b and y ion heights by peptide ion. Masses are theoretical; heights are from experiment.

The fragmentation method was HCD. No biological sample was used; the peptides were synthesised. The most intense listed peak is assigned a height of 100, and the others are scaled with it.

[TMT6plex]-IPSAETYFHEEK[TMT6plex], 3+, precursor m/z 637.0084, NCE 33
343.254	55	b1
376.276	29	y1
386.214	100	y4^2
459.748	28	y5^2
505.318	57	y2
527.339	4	b3
541.279	8	y6^2
591.803	13	y7^2
598.376	11	b4
634.361	96	y3
638.332	20	b9^2
656.325	2	y8^2
691.843	2	y9^2
702.854	14	b10^2
727.419	22	b5
735.359	3	y10^2
767.375	4	b11^2
771.420	50	y4
783.885	36	y11^2
828.466	27	b6
918.488	12	y5
991.530	23	b7
1081.552	3	y6
1138.598	21	b8
1182.599	2	y7

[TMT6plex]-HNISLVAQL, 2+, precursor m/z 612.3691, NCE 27
132.102	1	y1
260.160	31	y2
331.198	20	y3
341.198	21	b4^2
367.229	3	b1
397.740	80	b5^2
430.266	3	y4
447.274	100	b6^2
481.272	3	b2
482.793	62	b7^2
546.822	39	b8^2
594.356	11	b3
681.388	16	b4
794.472	47	b5
893.541	69	b6
964.578	56	b7
1092.636	2	b8

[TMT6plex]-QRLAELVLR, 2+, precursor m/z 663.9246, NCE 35
175.119	100	y1
288.203	7	y2
358.229	7	b1
387.271	2	y3
414.250	18	b5^2
470.793	24	b6^2
485.314	7	y8^2
500.355	28	y4
514.330	9	b2
520.327	33	b7^2
576.869	23	b8^2
627.414	2	b3
629.398	3	y5
698.451	4	b4
700.435	9	y6
813.519	17	y7
827.494	27	b5
940.578	16	b6
969.620	4	y8
1039.646	23	b7
1152.730	41	b8

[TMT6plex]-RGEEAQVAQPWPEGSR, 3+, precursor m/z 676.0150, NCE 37
175.119	8	y1
262.151	2	y2
273.138	5	y5^2
286.671	3	b3^2
319.172	19	y3
351.193	11	b4^2
366.177	1	y6^2
386.271	2	b1
386.711	8	b5^2
414.704	3	y7^2
448.215	4	y4
450.740	100	b6^2
500.275	44	b7^2
535.793	38	b8^2
545.268	57	y5
572.335	2	b3
599.823	28	b9^2
648.349	2	b10^2
701.378	6	b4
731.347	11	y6
772.415	7	b5
828.400	65	y7
900.474	21	b6
956.458	5	y8
999.542	5	b7
1027.496	11	y9
1070.579	10	b8
1126.564	3	y10
1198.638	6	b9

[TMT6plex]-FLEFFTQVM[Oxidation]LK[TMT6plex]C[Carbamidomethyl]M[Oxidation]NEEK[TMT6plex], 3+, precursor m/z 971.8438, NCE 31
376.276	100	y1
377.239	100	b1
490.323	67	b2
505.318	67	y2
619.365	100	b3
766.434	67	b4
913.502	67	b5
930.031	67	b11^2
1055.470	33	y6
1142.608	33	b7
1148.083	33	y14^2
1241.677	33	b8
1269.628	33	b16^2

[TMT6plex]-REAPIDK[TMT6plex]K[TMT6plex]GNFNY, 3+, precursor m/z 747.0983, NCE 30
456.261	50	b6^2
664.890	100	y7^2
911.515	50	b6

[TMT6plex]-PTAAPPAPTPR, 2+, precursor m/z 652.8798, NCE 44
175.119	19	y1
272.172	29	y2
327.223	2	b1
368.211	3	y7^2
373.219	1	y3
428.271	35	b2
470.272	12	y4
499.308	67	b3
541.309	3	y5
570.345	100	b4
638.362	8	y6
667.398	6	b5
735.415	36	y7
806.452	9	y8
835.488	14	b7
877.489	7	y9
978.537	6	y10
1033.588	1	b9

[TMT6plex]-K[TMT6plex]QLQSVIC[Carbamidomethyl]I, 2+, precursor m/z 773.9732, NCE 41
292.133	16	y2
478.818	67	b4^2
522.334	100	b5^2
571.869	25	b6^2
587.428	9	b1
628.411	5	b7^2
715.487	8	b2
828.571	5	b3
956.629	7	b4
1043.661	8	b5
1142.730	3	b6

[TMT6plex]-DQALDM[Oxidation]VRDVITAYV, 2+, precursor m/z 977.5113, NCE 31
281.150	33	y2
345.197	68	b1
473.256	22	b2
544.293	22	b3
566.318	4	y5
587.808	9	b8^2
645.321	39	b9^2
657.377	21	b4
694.856	14	b10^2
751.398	34	b11^2
772.404	99	b5
780.414	6	y7
801.922	42	b12^2
837.440	83	b13^2
918.972	100	b14^2
936.515	45	y8
1018.508	6	b7
1035.583	6	y9
1182.619	21	y10
1297.646	5	y11
1410.730	6	y12
1481.767	5	y13
1501.788	6	b11
1609.825	4	y14

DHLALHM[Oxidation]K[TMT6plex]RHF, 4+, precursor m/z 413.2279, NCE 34
166.086	16	y1
253.093	100	b2
303.145	10	y2
344.182	4	b6^2
366.177	45	b3
367.538	8	y6^3
408.756	25	y4^2
428.911	7	y8^3
437.214	44	b4
449.922	4	b9^3
466.606	4	y9^3
482.273	19	y5^2
495.608	4	b10^3
550.298	15	b5
550.803	16	y6^2
607.345	5	y7^2
642.863	9	y8^2